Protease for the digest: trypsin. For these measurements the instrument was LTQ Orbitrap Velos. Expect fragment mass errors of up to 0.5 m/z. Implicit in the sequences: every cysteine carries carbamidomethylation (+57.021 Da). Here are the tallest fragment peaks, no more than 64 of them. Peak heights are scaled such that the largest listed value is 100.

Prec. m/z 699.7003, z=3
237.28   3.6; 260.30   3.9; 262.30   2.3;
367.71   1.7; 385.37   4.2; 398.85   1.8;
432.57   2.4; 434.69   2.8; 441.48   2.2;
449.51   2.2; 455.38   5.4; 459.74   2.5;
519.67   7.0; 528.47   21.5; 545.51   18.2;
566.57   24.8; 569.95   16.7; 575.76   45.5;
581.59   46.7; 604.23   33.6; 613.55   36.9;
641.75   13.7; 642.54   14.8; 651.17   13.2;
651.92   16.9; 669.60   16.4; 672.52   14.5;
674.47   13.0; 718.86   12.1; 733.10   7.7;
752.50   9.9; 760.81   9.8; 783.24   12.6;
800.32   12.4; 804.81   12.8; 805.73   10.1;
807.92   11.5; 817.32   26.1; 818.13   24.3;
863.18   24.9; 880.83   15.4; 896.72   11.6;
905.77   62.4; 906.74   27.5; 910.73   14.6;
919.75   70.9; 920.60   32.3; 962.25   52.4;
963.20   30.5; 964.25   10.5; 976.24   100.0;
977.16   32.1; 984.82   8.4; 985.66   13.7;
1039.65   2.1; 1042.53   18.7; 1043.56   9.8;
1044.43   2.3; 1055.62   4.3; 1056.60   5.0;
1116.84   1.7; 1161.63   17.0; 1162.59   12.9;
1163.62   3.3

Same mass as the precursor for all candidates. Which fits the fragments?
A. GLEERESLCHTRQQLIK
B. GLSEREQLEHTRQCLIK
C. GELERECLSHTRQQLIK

B - GLSEREQLEHTRQCLIK.

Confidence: firm
Fragment assignments:
b16++: 976.24
b15++: 919.75
b14+++: 575.76
b15+++: 613.55
y6: 817.32
b14++: 863.18
y8++: 528.47
b9: 1042.53
b10-H2O: 1161.63
b6: 672.52
b16+++: 651.17
b10-H2O isotope: 1162.59
b13++ or b7-NH3: 783.24
b7: 800.32
b12++: 718.86
b9 isotope: 1043.56
y8: 1055.62
y2: 260.30
y7++: 459.74